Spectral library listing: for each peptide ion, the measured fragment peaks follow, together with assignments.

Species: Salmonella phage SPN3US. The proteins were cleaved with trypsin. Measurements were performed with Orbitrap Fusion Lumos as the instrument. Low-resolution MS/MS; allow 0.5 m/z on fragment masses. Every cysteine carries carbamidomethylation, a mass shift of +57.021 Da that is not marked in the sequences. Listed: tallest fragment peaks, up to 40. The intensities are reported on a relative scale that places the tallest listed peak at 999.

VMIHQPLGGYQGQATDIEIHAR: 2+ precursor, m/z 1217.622
110.02 532 imm H
155.02 191
175.08 134 y1+
203.20 96 a2+
223.17 106
231.15 180 b2+
246.23 116 y2+
249.03 83
251.17 165
266.11 585
379.19 264
383.16 216 y3+
410.26 109
436.24 100
453.25 381 a4+
481.24 703 b4+
496.26 327 y4+
498.25 600
510.23 85
538.14 84
581.29 135 a5+
609.25 999 b5+
610.36 79 b5+ isotope
625.36 133 y5+
720.24 77 y6-H2O+
738.41 496 y6+
819.42 77 b7+
853.39 79 y7+
867.32 79
913.49 107 y17++
954.41 78 y8+
968.35 123
969.00 102
1014.38 66
1025.47 99 y9+
1028.52 65
1046.03 159 y19++
1208.87 68 precursor-H2O++
1210.53 117 y11+
1825.72 115 y17+
Probability correct: 0.99